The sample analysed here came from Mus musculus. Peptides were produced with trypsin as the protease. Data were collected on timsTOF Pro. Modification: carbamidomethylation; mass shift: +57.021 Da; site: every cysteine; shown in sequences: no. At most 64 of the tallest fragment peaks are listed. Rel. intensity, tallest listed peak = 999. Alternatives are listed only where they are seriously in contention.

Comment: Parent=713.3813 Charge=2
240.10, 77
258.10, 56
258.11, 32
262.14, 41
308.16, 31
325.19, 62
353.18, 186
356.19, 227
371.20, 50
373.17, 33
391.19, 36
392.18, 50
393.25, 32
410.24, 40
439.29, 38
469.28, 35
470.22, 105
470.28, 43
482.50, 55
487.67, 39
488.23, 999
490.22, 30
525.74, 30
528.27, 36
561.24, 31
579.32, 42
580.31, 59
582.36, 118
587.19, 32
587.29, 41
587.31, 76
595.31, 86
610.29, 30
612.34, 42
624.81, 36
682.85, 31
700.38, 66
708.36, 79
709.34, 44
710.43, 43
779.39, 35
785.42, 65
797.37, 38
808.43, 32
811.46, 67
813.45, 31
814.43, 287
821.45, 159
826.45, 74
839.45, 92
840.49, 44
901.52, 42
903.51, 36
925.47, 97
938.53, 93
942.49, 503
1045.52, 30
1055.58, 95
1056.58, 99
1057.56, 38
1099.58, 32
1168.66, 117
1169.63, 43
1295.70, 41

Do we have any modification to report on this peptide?
Modifications to report: none.

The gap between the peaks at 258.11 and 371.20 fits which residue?
Here the gap is 113.09, a match for leucine or isoleucine (L/I) with its residue mass of 113.08.

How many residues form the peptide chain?
The peptide has 12 residues.

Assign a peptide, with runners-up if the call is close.
EQLIQNLVPEDK, probability 99%

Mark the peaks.
mz,ion
488.23,y4
942.49,y8
814.43,y7
353.18,b3-H2O
821.45,b7-H2O
1168.66,y10
470.22,y4-H2O
1056.58,y9 isotope
925.47,y8-NH3
1055.58,y9
938.53,b8
839.45,b7
595.31,b5-NH3
708.36,b6-H2O
240.10,b2-H2O
587.31,y5
700.38,y6
371.20,b3
709.34,b6-NH3
612.34,b5
262.14,y2
469.28,internal LIQN
373.17,y3-H2O
258.11,b2

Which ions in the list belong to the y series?
y2, y4, y5, y6, y7, y8, y9 and y10.

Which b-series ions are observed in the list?
b2, b3, b5, b7 and b8.